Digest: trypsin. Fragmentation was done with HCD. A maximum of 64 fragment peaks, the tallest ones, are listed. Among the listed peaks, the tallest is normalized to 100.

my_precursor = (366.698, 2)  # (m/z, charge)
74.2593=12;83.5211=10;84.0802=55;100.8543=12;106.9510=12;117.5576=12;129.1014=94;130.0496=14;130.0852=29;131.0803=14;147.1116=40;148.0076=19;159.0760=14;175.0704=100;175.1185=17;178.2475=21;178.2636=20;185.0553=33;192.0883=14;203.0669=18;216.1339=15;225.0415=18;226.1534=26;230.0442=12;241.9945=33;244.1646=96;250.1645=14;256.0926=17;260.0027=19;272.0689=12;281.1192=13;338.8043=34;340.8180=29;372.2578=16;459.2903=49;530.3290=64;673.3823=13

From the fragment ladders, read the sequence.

The precursor at m/z 366.698 with charge 2+ has a neutral mass of 731.381 Da.

y series, C-terminal end first, starting from the mass of water plus a proton (19.018):
y1 147.1116: +128.0938 = K
y2 244.1646: +97.0530 = P
y3 372.2578: +128.0932 = K
y4 459.2903: +87.0325 = S
y5 530.3290: +71.0387 = A
End of the y ladder to MH+: 202.06 = a mass that would fit A + M, or C + V, or D + S

Reading, N- to C-terminus: [202.06 Da]ASKPK (unresolved stretches are given as masses).

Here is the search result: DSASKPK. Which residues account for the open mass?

The gap of 202.06 is DS, calculated 202.059.
The whole peptide comes to 731.381 Da, against 731.381 measured.

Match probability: 99%
Peak assignments:
* 84.0802 = K-NH3 immonium
* 129.1014 = y1-H2O
* 130.0852 = y1-NH3
* 131.0803 = int(SA-CO)
* 147.1116 = y1
* 159.0760 = int(SA)
* 175.0704 = a2
* 185.0553 = b2-H2O
* 203.0669 = b2
* 216.1339 = int(SK)
* 226.1534 = y2-H2O
* 244.1646 = y2
* 256.0926 = b3-H2O
* 372.2578 = y3
* 459.2903 = y4
* 530.3290 = y5